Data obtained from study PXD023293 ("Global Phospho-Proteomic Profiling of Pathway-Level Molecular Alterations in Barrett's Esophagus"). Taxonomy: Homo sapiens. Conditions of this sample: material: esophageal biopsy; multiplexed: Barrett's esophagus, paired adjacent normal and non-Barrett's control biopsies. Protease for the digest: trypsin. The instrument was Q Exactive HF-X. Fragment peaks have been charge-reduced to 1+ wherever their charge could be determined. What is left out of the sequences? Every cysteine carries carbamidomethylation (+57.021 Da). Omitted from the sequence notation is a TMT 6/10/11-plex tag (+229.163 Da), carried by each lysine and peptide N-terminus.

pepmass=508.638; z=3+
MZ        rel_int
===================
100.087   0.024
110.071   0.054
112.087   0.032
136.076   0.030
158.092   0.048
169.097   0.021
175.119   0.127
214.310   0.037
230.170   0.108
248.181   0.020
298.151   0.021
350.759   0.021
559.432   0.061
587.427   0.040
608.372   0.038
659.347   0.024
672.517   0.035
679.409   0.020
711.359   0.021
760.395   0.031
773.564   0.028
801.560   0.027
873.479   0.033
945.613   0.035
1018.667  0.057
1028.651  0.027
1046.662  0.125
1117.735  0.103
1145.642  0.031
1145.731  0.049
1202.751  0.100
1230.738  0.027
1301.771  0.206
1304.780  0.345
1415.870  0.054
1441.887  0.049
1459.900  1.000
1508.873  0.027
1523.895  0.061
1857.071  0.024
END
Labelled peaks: 175.119 y1, 587.427 b1, 350.759 b2++, 801.560 b3, 945.613 b5, 1046.662 b6, 1145.731 b7, 1202.751 b8, 158.092 y1-NH3, 659.347 y7-CH4SO, 760.395 y8-CH4SO, 873.479 y9-CH4SO, 1028.651 b6-H2O, 559.432 a1, 672.517 a2, 773.564 a3, 1018.667 a6, 1117.735 a7, 1523.895 prec, 112.087 imm(R-NH3), 230.170 tag ion
Interpretation: KLTGSTVGM(+15.99)R (prob. 0.99)
Calculated mass: 1522.8907 Da | Bonds covered: 8 of 9 | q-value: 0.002